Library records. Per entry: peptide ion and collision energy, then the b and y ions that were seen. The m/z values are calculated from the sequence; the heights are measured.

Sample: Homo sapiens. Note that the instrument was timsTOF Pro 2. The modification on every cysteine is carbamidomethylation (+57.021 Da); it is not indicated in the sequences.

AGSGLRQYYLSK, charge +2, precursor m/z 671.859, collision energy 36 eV
-----
234.145 / 444 [y2]
347.229 / 527 [y3]
510.292 / 518 [y4]
542.305 / 495 [b6]
670.363 / 310 [b7]
673.356 / 647 [y5]
833.426 / 999 [b8]
957.515 / 305 [y7]
996.490 / 721 [b9]
1070.599 / 384 [y8]
1109.574 / 546 [b10]
1196.606 / 444 [b11]
1214.653 / 444 [y10]
-----

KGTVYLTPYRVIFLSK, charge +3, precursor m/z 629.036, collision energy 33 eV
-----
549.303 / 584 [b5]
590.330 / 999 [b10^2]
607.381 / 192 [y5]
668.903 / 829 [y11^2]
750.435 / 666 [y12^2]
769.940 / 896 [b13^2]
799.969 / 466 [y13^2]
826.482 / 777 [b14^2]
850.493 / 474 [y14^2]
860.488 / 548 [b8]
869.998 / 481 [b15^2]
879.003 / 747 [y15^2]
1122.667 / 533 [y9]
-----

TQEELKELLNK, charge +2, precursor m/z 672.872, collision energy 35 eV
-----
230.114 / 808 [b2]
261.156 / 939 [y2]
359.156 / 437 [b3]
374.240 / 132 [y3]
487.324 / 532 [y4]
488.199 / 759 [b4]
601.283 / 502 [b5]
616.366 / 311 [y5]
729.378 / 377 [b6]
744.461 / 479 [y6]
857.545 / 999 [y7]
858.420 / 712 [b7]
971.504 / 532 [b8]
986.588 / 413 [y8]
1084.589 / 461 [b9]
1115.631 / 365 [y9]
1198.631 / 759 [b10]
1243.689 / 305 [y10]
-----

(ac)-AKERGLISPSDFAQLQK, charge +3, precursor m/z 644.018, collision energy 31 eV
-----
349.203 / 598 [b6^2]
388.255 / 445 [y3]
405.745 / 474 [b7^2]
449.261 / 478 [b8^2]
497.788 / 583 [b9^2]
516.314 / 292 [y4]
517.269 / 966 [y9^2]
541.304 / 405 [b10^2]
560.785 / 999 [y10^2]
587.351 / 766 [y5]
598.817 / 456 [b11^2]
672.351 / 408 [b12^2]
697.399 / 376 [b6]
707.870 / 452 [b13^2]
734.420 / 656 [y6]
771.899 / 303 [b14^2]
810.483 / 561 [b7]
828.441 / 317 [b15^2]
844.952 / 368 [y15^2]
849.446 / 441 [y7]
897.515 / 292 [b8]
908.999 / 120 [y16^2]
936.479 / 321 [y8]
1033.531 / 314 [y9]
1120.563 / 208 [y10]
1196.627 / 262 [b11]
1233.647 / 503 [y11]
-----

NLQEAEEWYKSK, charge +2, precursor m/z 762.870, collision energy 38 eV
-----
228.134 / 700 [b2]
234.145 / 179 [y2]
356.193 / 333 [b3]
362.240 / 272 [y3]
485.235 / 559 [b4]
525.303 / 597 [y4]
556.273 / 168 [b5]
685.315 / 322 [b6]
711.382 / 999 [y5]
814.358 / 352 [b7]
840.425 / 488 [y6]
969.468 / 357 [y7]
1000.437 / 200 [b8]
1040.505 / 700 [y8]
1163.500 / 107 [b9]
1169.547 / 242 [y9]
1297.606 / 120 [y10]
1378.627 / 245 [b11]
1410.690 / 213 [y11]
-----

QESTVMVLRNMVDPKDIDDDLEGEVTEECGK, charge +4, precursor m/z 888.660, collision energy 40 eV
-----
362.153 / 305 [y6^2]
364.165 / 599 [y3]
411.687 / 427 [y7^2]
493.208 / 320 [y4]
504.719 / 541 [y9^2]
579.800 / 423 [b10^2]
622.250 / 301 [y5]
723.298 / 999 [y6]
740.809 / 34 [y13^2]
752.368 / 412 [b13^2]
775.365 / 88 [b7]
800.895 / 34 [b14^2]
822.366 / 595 [y7]
888.450 / 530 [b8]
951.409 / 263 [y8]
1008.430 / 267 [y9]
1024.952 / 313 [y18^2]
1094.025 / 183 [b19^2]
1132.000 / 290 [y20^2]
1137.473 / 412 [y10]
1151.538 / 114 [b20^2]
1158.594 / 267 [b10]
1250.557 / 168 [y11]
1272.601 / 275 [b22^2]
1301.112 / 286 [b23^2]
1389.134 / 34 [y24^2]
-----

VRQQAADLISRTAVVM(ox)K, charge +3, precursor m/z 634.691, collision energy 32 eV
-----
393.217 / 475 [y3]
454.255 / 551 [y8^2]
510.797 / 459 [y9^2]
567.339 / 670 [y10^2]
619.852 / 799 [b11^2]
660.371 / 594 [y12^2]
705.894 / 335 [b13^2]
755.428 / 599 [b14^2]
769.395 / 999 [b7]
804.963 / 535 [b15^2]
820.471 / 324 [y7]
1020.587 / 340 [y9]
-----